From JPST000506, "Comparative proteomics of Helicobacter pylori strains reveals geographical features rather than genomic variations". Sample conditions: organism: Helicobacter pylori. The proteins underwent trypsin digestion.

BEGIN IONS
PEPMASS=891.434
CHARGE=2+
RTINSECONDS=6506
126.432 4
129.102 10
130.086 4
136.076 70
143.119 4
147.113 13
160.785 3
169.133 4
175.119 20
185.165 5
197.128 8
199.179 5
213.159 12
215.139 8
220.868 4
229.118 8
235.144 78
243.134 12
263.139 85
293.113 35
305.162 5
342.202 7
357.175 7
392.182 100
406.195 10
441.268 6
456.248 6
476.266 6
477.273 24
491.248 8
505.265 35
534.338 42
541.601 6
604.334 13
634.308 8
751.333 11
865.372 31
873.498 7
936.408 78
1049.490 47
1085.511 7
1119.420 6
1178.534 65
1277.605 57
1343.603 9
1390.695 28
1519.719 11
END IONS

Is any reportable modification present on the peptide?
Yes, list carbamidomethylation on C10.

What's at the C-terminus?
Lysine [K].

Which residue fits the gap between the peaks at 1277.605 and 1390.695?
gap=113.090; residue=leucine or isoleucine (L/I); residue mass=113.084

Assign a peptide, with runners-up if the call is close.
VYEIVEIANC[+57.0215]DESLK (prob. 99%)

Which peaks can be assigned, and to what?
129.10: y1-18, 130.09: y1-17, 136.08: immonium Y, 147.11: y1, 185.17: int. IV-28, 213.16: int. IV, 215.14: int. EI-28, 229.12: int. VE, 235.14: a2, 243.13: int. EI, 263.14: b2, 293.11: int. YE, 342.20: int. EIV, 392.18: b3, 406.20: int. YEI, 476.27: y4, 477.27: a4, 505.27: b4, 604.33: b5, 751.33: y6, 865.37: y7, 936.41: y8, 1049.49: y9, 1178.53: y10, 1277.61: y11, 1390.70: y12, 1519.72: y13